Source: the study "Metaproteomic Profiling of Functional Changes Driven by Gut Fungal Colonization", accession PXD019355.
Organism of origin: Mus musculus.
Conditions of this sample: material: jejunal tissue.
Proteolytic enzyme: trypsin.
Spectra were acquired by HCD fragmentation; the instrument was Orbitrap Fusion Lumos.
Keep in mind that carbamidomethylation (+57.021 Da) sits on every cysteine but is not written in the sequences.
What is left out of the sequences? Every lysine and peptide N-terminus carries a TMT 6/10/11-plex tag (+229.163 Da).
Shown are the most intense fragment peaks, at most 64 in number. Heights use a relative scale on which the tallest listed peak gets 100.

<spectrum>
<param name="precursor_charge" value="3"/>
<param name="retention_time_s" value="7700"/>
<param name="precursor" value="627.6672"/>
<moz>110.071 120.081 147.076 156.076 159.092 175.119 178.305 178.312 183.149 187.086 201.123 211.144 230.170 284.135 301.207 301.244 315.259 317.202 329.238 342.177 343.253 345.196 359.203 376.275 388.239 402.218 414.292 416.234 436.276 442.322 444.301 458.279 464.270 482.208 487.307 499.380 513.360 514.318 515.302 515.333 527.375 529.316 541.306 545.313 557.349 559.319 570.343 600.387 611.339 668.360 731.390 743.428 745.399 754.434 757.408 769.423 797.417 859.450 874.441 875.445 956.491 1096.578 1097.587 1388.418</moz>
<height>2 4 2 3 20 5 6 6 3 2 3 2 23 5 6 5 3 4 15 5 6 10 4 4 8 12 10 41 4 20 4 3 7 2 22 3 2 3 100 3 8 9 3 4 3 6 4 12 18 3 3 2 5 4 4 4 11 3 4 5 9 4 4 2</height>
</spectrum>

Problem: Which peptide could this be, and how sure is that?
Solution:
#1 SFFWPLEWTVPSR (0.99)

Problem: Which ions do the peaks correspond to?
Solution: 120.081 immonium F, 159.092 immonium W, 175.119 y1, 230.170 cleaved tag, 317.202 b1, 342.177 y3-NH3, 359.203 y3, 436.276 a2, 464.270 b2, 541.306 y5-H2O, 559.319 y5, 611.339 b3, 745.399 y6, 769.423 a4, 797.417 b4, 874.441 y7

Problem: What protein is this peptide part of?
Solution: Thioredoxin reductase 1, cytoplasmic (Txnrd1, Q9JMH6), residues 518 to 530.

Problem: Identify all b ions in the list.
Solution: b1, b2, b3 and b4.

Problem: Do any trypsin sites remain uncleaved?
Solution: No site was missed.

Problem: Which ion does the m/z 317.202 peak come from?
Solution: It is b1 at m/z 317.202: the first residue (S), charge 1+.